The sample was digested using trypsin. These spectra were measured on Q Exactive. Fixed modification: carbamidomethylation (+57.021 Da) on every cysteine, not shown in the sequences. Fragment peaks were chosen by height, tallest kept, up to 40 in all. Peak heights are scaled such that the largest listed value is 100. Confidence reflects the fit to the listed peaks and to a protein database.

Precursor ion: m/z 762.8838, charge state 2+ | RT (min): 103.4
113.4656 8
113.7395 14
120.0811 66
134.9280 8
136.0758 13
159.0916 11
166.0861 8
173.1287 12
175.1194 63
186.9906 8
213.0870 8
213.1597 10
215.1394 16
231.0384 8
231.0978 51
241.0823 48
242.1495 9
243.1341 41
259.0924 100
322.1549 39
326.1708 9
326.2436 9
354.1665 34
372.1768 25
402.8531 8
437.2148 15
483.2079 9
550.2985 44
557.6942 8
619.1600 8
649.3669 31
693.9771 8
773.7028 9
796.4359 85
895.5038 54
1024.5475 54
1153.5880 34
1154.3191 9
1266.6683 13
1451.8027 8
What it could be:
1. EELEEVFVLFDR: 99%
Mods: none; Elemental formula: C70H105N15O23; Error: +1.5 ppm; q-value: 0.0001
Fragment matches: y1 = 175.1194 | y3 = 437.2148 | y4 = 550.2985 | y5 = 649.3669 | y6 = 796.4359 | y7 = 895.5038 | y8 = 1024.5475 | y9 = 1153.5880 | y10 = 1266.6683 | b2 = 259.0924 | b3 = 372.1768 | b2-H2O = 241.0823 | b3-H2O = 354.1665 | b4-H2O = 483.2079 | a2 = 231.0978 | internal-VL = 213.1597 | internal-EL-CO = 215.1394 | internal-EL = 243.1341 | imm F = 120.0811